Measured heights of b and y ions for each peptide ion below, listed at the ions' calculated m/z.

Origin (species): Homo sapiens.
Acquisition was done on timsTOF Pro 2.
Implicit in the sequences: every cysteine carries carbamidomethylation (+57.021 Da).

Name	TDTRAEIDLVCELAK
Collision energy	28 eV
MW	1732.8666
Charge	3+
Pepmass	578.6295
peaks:
m/z=331.234 | y=44 | ann=y_3;
m/z=360.191 | y=32 | ann=y_6 2+;
m/z=508.256 | y=82 | ann=b_9 2+;
m/z=545.268 | y=24 | ann=b_5;
m/z=620.307 | y=42 | ann=y_5;
m/z=674.310 | y=54 | ann=b_6;
m/z=708.879 | y=24 | ann=y_12 2+;
m/z=719.376 | y=40 | ann=y_6;
m/z=759.403 | y=36 | ann=y_13 2+;
m/z=787.394 | y=12 | ann=b_7;
m/z=832.460 | y=32 | ann=y_7;
m/z=902.421 | y=100 | ann=b_8;
m/z=947.487 | y=12 | ann=y_8;
m/z=1015.505 | y=11 | ann=b_9

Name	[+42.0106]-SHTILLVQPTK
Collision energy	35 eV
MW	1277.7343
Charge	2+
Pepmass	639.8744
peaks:
m/z=248.160 | y=8 | ann=y_2;
m/z=267.109 | y=27 | ann=b_2;
m/z=345.213 | y=100 | ann=y_3;
m/z=368.156 | y=36 | ann=b_3;
m/z=473.272 | y=9 | ann=y_4;
m/z=481.241 | y=51 | ann=b_4;
m/z=572.340 | y=31 | ann=y_5;
m/z=594.325 | y=73 | ann=b_5;
m/z=685.424 | y=16 | ann=y_6;
m/z=707.409 | y=39 | ann=b_6;
m/z=798.508 | y=36 | ann=y_7;
m/z=806.477 | y=34 | ann=b_7;
m/z=911.592 | y=14 | ann=y_8;
m/z=1012.640 | y=27 | ann=y_9

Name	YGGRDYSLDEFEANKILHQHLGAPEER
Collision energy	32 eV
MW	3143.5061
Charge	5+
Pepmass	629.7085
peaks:
m/z=304.162 | y=84 | ann=y_2;
m/z=400.172 | y=30 | ann=b_7 2+;
m/z=518.762 | y=58 | ann=y_9 2+;
m/z=530.257 | y=16 | ann=y_4;
m/z=549.242 | y=48 | ann=b_5;
m/z=587.292 | y=51 | ann=y_10 2+;
m/z=601.294 | y=48 | ann=y_5;
m/z=643.834 | y=75 | ann=y_11 2+;
m/z=652.283 | y=57 | ann=b_11 2+;
m/z=658.315 | y=94 | ann=y_6;
m/z=700.376 | y=15 | ann=y_12 2+;
m/z=712.305 | y=28 | ann=b_6;
m/z=771.400 | y=68 | ann=y_7;
m/z=799.337 | y=100 | ann=b_7;
m/z=856.963 | y=29 | ann=y_15 2+;
m/z=908.458 | y=56 | ann=y_8;
m/z=912.421 | y=29 | ann=b_8;
m/z=921.484 | y=13 | ann=y_16 2+;
m/z=995.019 | y=25 | ann=y_17 2+;
m/z=1027.448 | y=15 | ann=b_9;
m/z=1036.517 | y=29 | ann=y_9;
m/z=1156.491 | y=49 | ann=b_10;
m/z=1173.576 | y=13 | ann=y_10

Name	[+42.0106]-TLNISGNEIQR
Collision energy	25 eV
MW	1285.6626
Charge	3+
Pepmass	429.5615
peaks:
m/z=273.156 | y=79 | ann=y_4 2+;
m/z=303.178 | y=100 | ann=y_2;
m/z=416.262 | y=50 | ann=y_3;
m/z=659.347 | y=74 | ann=y_5;
m/z=916.485 | y=97 | ann=y_8

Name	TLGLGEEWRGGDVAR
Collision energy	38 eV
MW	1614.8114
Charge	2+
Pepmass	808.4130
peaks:
m/z=215.139 | y=100 | ann=b_2;
m/z=272.160 | y=44 | ann=b_3;
m/z=345.224 | y=56 | ann=y_3;
m/z=574.294 | y=67 | ann=y_6;
m/z=700.351 | y=39 | ann=b_7;
m/z=1045.517 | y=88 | ann=y_9;
m/z=1271.601 | y=60 | ann=b_12

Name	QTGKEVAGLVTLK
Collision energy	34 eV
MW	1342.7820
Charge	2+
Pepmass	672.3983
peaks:
m/z=361.245 | y=44 | ann=y_3;
m/z=415.230 | y=49 | ann=b_4;
m/z=460.313 | y=100 | ann=y_4;
m/z=643.341 | y=15 | ann=b_6;
m/z=701.456 | y=85 | ann=y_7;
m/z=771.400 | y=32 | ann=b_8;
m/z=800.524 | y=15 | ann=y_8;
m/z=929.567 | y=35 | ann=y_9;
m/z=1114.683 | y=15 | ann=y_11;
m/z=1215.731 | y=15 | ann=y_12

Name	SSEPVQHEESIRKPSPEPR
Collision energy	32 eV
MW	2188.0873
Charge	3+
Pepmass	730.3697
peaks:
m/z=272.172 | y=49 | ann=y_2;
m/z=304.114 | y=16 | ann=b_3;
m/z=401.167 | y=54 | ann=b_4;
m/z=498.267 | y=16 | ann=y_4;
m/z=500.235 | y=60 | ann=b_5;
m/z=540.320 | y=77 | ann=y_9 2+;
m/z=583.836 | y=33 | ann=y_10 2+;
m/z=648.357 | y=37 | ann=y_11 2+;
m/z=682.352 | y=16 | ann=y_6;
m/z=712.878 | y=37 | ann=y_12 2+;
m/z=754.379 | y=47 | ann=b_13 2+;
m/z=781.408 | y=14 | ann=y_13 2+;
m/z=810.447 | y=39 | ann=y_7;
m/z=845.437 | y=94 | ann=y_14 2+;
m/z=894.395 | y=30 | ann=b_8;
m/z=894.971 | y=100 | ann=y_15 2+;
m/z=943.498 | y=77 | ann=y_16 2+;
m/z=959.469 | y=66 | ann=b_17 2+

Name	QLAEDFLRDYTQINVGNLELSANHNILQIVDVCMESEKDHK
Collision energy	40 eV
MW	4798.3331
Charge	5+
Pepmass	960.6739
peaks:
m/z=284.172 | y=79 | ann=y_2;
m/z=399.199 | y=49 | ann=y_3;
m/z=626.304 | y=82 | ann=b_10 2+;
m/z=631.779 | y=40 | ann=y_10 2+;
m/z=656.336 | y=47 | ann=y_5;
m/z=676.828 | y=84 | ann=b_11 2+;
m/z=689.292 | y=21 | ann=y_11 2+;
m/z=738.827 | y=19 | ann=y_12 2+;
m/z=740.857 | y=63 | ann=b_12 2+;
m/z=743.368 | y=39 | ann=y_6;
m/z=797.399 | y=75 | ann=b_13 2+;
m/z=872.411 | y=46 | ann=y_7;
m/z=903.955 | y=93 | ann=b_15 2+;
m/z=1029.503 | y=44 | ann=y_17 2+;
m/z=1046.029 | y=70 | ann=b_18 2+;
m/z=1155.054 | y=47 | ann=y_19 2+;
m/z=1163.482 | y=100 | ann=y_9;
m/z=1167.092 | y=91 | ann=b_20 2+;
m/z=1190.573 | y=46 | ann=y_20 2+;
m/z=1290.631 | y=51 | ann=y_22 2+;
m/z=1303.148 | y=19 | ann=b_23 2+;
m/z=1352.648 | y=42 | ann=b_11;
m/z=1355.152 | y=82 | ann=y_23 2+;
m/z=1377.577 | y=18 | ann=y_11;
m/z=1411.694 | y=19 | ann=y_24 2+;
m/z=1468.716 | y=42 | ann=y_25 2+;
m/z=1497.226 | y=23 | ann=y_26 2+;
m/z=1546.761 | y=40 | ann=y_27 2+;
m/z=1605.812 | y=25 | ann=b_28 2+

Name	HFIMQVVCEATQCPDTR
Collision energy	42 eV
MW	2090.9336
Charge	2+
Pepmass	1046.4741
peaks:
m/z=276.167 | y=39 | ann=y_2;
m/z=285.135 | y=69 | ann=b_2;
m/z=529.259 | y=61 | ann=b_4;
m/z=648.277 | y=31 | ann=y_5;
m/z=657.318 | y=57 | ann=b_5;
m/z=756.386 | y=34 | ann=b_6;
m/z=877.383 | y=15 | ann=y_7;
m/z=948.420 | y=100 | ann=y_8;
m/z=1144.528 | y=15 | ann=b_9;
m/z=1215.565 | y=54 | ann=b_10;
m/z=1237.494 | y=63 | ann=y_10;
m/z=1316.613 | y=82 | ann=b_11;
m/z=1435.630 | y=49 | ann=y_12;
m/z=1563.689 | y=33 | ann=y_13

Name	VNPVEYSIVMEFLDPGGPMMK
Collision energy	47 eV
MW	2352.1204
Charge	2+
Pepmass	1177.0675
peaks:
m/z=506.247 | y=37 | ann=y_4;
m/z=539.282 | y=40 | ann=b_5;
m/z=563.268 | y=44 | ann=y_5;
m/z=702.346 | y=16 | ann=b_6;
m/z=717.342 | y=44 | ann=y_7;
m/z=789.378 | y=18 | ann=b_7;
m/z=832.369 | y=50 | ann=y_8;
m/z=902.462 | y=18 | ann=b_8;
m/z=945.453 | y=48 | ann=y_9;
m/z=1001.530 | y=77 | ann=b_9;
m/z=1092.522 | y=37 | ann=y_10;
m/z=1261.613 | y=34 | ann=b_11;
m/z=1352.605 | y=19 | ann=y_12;
m/z=1408.682 | y=16 | ann=b_12;
m/z=1451.673 | y=100 | ann=y_13;
m/z=1651.789 | y=65 | ann=y_15

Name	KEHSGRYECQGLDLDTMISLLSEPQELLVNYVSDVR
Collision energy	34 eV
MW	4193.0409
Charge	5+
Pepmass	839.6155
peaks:
m/z=274.187 | y=85 | ann=y_2;
m/z=389.214 | y=48 | ann=y_3;
m/z=476.246 | y=55 | ann=y_4;
m/z=476.248 | y=87 | ann=y_8 2+;
m/z=539.257 | y=63 | ann=b_5;
m/z=575.315 | y=32 | ann=y_5;
m/z=589.332 | y=38 | ann=y_10 2+;
m/z=738.378 | y=49 | ann=y_6;
m/z=766.409 | y=86 | ann=y_13 2+;
m/z=780.847 | y=65 | ann=b_13 2+;
m/z=830.931 | y=39 | ann=y_14 2+;
m/z=852.421 | y=100 | ann=y_7;
m/z=874.447 | y=32 | ann=y_15 2+;
m/z=894.902 | y=29 | ann=b_15 2+;
m/z=930.989 | y=38 | ann=y_16 2+;
m/z=945.426 | y=39 | ann=b_16 2+;
m/z=951.489 | y=68 | ann=y_8;
m/z=987.531 | y=50 | ann=y_17 2+;
m/z=1010.946 | y=38 | ann=b_17 2+;
m/z=1031.047 | y=54 | ann=y_18 2+;
m/z=1064.573 | y=15 | ann=y_9;
m/z=1067.488 | y=27 | ann=b_18 2+;
m/z=1111.004 | y=13 | ann=b_19 2+;
m/z=1177.658 | y=15 | ann=y_10;
m/z=1224.088 | y=13 | ann=b_21 2+;
m/z=1306.700 | y=30 | ann=y_11;
m/z=1332.126 | y=15 | ann=b_23 2+;
m/z=1380.652 | y=27 | ann=b_24 2+;
m/z=1531.812 | y=27 | ann=y_13

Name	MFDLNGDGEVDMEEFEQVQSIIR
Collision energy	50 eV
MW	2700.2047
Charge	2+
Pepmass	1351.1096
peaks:
m/z=401.287 | y=96 | ann=y_3;
m/z=488.319 | y=62 | ann=y_4;
m/z=616.378 | y=100 | ann=y_5;
m/z=621.270 | y=91 | ann=b_5;
m/z=715.446 | y=77 | ann=y_6;
m/z=793.319 | y=46 | ann=b_7;
m/z=843.505 | y=91 | ann=y_7;
m/z=1078.451 | y=75 | ann=b_10;
m/z=1119.616 | y=73 | ann=y_9;
m/z=1508.741 | y=88 | ann=y_12;
m/z=1623.768 | y=21 | ann=y_13